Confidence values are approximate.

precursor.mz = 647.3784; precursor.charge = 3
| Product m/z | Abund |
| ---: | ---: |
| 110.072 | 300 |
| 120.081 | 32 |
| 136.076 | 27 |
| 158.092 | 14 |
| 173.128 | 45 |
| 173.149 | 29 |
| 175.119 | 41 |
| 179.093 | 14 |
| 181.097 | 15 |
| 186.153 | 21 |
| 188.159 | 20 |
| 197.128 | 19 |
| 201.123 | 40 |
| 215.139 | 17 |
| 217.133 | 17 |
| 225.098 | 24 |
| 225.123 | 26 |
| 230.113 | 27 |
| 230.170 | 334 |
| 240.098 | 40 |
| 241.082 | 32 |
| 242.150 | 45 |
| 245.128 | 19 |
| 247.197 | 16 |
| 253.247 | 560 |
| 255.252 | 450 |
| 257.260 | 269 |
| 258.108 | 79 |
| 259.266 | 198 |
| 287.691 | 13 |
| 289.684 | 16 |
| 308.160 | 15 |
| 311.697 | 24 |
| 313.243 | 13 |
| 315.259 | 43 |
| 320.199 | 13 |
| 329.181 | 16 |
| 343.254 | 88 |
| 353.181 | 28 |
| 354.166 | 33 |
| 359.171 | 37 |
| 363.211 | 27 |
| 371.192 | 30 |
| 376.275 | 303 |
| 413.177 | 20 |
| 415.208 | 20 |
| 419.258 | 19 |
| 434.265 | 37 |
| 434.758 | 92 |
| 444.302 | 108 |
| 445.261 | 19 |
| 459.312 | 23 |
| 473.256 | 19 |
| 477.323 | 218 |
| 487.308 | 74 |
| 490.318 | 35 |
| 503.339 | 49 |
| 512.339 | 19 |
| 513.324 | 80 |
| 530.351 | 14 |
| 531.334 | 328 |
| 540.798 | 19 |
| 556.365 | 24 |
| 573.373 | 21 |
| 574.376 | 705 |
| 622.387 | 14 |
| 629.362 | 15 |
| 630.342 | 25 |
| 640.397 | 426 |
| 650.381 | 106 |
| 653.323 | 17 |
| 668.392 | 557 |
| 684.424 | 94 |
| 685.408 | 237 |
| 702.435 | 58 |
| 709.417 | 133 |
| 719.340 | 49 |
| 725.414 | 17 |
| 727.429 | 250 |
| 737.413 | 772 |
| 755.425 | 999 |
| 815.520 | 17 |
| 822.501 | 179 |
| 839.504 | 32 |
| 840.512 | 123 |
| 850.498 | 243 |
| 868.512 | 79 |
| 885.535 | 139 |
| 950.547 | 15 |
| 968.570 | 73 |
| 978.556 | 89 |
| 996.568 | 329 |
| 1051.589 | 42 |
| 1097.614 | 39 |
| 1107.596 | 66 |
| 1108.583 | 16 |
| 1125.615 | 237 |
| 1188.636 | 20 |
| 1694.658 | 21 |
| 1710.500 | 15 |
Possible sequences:
1. [+229.1629]-ITSHSLQEIQPTK[+229.1629] (99%)
PTMs: a TMT 6/10/11-plex tag on the N-terminus and a TMT 6/10/11-plex tag on K13 | Calculated monoisotopic mass: 1939.1144 Da | Matched intensity: 72% | Backbone bonds with an ion: 12 of 12 | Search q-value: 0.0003 | Species: Pisum sativum | Observed mass: 1939.113 Da | Order taken from the database: none
Peak assignments: {"376.275": "y1", "477.323": "y2", "574.376": "y3", "287.691": "y3++", "702.435": "y4", "815.520": "y5", "343.254": "b1", "444.302": "b2", "531.334": "b3", "668.392": "b4", "755.425": "b5", "868.512": "b6", "434.758": "b6++", "996.568": "b7", "1125.615": "b8", "459.312": "y2-H2O", "556.365": "y3-H2O", "684.424": "y4-H2O", "685.408": "y4-NH3", "513.324": "b3-H2O", "650.381": "b4-H2O", "737.413": "b5-H2O", "850.498": "b6-H2O", "978.556": "b7-H2O", "1107.596": "b8-H2O", "1108.583": "b8-NH3", "315.259": "a1", "503.339": "a3", "640.397": "a4", "727.429": "a5", "840.512": "a6", "968.570": "a7", "1097.614": "a8", "173.128": "int(SL-CO)", "201.123": "int(SL)", "225.098": "int(SH)", "230.113": "int(QE-CO)", "240.098": "int(QE-H2O)", "242.150": "int(LQ)", "258.108": "int(QE)", "329.181": "int(SLQ)", "353.181": "int(LQE-H2O)", "371.192": "int(LQE)", "413.177": "int(TSHS)", "110.072": "Imm-H", "230.170": "whole tag"}

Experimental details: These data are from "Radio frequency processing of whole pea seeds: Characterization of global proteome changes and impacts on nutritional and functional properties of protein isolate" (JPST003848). The material is from Lathyrus oleraceus subsp. oleraceus. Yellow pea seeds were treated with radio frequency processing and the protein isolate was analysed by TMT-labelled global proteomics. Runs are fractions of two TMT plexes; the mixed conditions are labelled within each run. The sample: material: seed protein isolate. Digestion was done with trypsin. Measurements were performed with Q Exactive as the instrument.